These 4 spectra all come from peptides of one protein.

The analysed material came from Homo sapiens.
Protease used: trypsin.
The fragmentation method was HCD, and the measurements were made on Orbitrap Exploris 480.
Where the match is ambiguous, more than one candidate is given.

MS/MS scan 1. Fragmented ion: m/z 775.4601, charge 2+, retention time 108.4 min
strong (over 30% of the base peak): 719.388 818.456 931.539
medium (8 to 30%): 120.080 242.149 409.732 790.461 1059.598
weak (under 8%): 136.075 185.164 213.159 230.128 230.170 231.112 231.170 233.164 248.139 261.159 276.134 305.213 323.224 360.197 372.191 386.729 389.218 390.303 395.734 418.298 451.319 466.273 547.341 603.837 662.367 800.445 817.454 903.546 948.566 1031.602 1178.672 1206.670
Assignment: [TMTpro]-IEDGVLQFLVL, probability 99%
Peak identities: b5 818.456; b6 931.539; b4 719.388; imm F 120.080; b7 1059.598; int. LQ 242.149; a5 790.461; b3 662.367; b1 418.298; int. LQF 389.218; b8 1206.670; b5-H2O 800.445; int. FL 261.159; int. QF 276.134; y2 231.170; int. FL-CO 233.164; b2 547.341; int. QF-CO 248.139; cleaved tag 305.213; y2-H2O 213.159; a7 1031.602; a1 390.303; a6 903.546; a8 1178.672

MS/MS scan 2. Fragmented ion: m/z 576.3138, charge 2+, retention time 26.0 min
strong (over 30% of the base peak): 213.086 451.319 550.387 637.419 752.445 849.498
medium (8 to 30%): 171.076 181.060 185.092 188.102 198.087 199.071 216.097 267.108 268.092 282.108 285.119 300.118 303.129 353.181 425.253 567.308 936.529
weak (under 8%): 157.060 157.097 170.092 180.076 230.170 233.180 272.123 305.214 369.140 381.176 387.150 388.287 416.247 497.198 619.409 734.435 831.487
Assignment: QSSPDSVK[TMTpro], probability 99%
Peak identities: y1 451.319; y3 637.419; y5 849.498; y4 752.445; int. PD 213.086; y2 550.387; int. SPD 300.118; b2 216.097; b2-H2O 198.087; int. SPD-H2O 282.108; b3-H2O 285.119; y5++ 425.253; int. SP 185.092; b2-NH3 199.071; y6 936.529; b3 303.129; p-H2O++ 567.308; a2 188.102; int. SP-CO 157.097; y5-H2O++ 416.247; y4-H2O 734.435; b5-H2O 497.198; cleaved tag 305.214; int. SSPD 387.150; y5-H2O 831.487; int. SSP 272.123; y3-H2O 619.409

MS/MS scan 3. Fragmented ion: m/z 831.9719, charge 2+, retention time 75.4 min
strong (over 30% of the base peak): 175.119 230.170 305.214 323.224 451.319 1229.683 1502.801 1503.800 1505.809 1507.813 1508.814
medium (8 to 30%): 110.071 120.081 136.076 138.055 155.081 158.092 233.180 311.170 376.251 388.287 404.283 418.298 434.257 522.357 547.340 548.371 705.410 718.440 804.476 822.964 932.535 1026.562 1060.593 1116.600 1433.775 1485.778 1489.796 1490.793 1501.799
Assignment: [TMTpro]-Q[Deamidated]LGTVQQVISER, probability 99%
Peak identities: y1 175.119; cleaved tag 305.214; y11 1229.683; b1 434.257; y10 1116.600; b5 804.476; b4 705.410; b7 1060.593; b2 547.340; b6 932.535; y1-NH3 158.092; p-H2O++ 822.964

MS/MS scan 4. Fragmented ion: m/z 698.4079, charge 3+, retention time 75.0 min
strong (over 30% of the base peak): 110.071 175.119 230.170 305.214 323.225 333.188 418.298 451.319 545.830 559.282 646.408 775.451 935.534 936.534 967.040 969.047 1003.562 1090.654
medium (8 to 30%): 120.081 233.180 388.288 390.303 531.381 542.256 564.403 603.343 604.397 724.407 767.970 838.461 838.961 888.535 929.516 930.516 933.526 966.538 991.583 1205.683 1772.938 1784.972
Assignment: [TMTpro]-IIDELN[Deamidated]VK[TMTpro]PEGTR, probability 99%
Peak identities: y7++ 545.830; b6 1003.562; cleaved tag 305.214; b1 418.298; y5 559.282; b3 646.408; y7 1090.654; y3 333.188; b4 775.451; y1 175.119; y8 1205.683; b2 531.381; y8++ 603.343; a1 390.303; y10++ 724.407; b5 888.535; y12++ 13C 838.961; y6 991.583; y12++ 838.461; y5-NH3 542.256; b8++ 767.970

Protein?
Collagen alpha-3(VI) chain (COL6A3, P12111).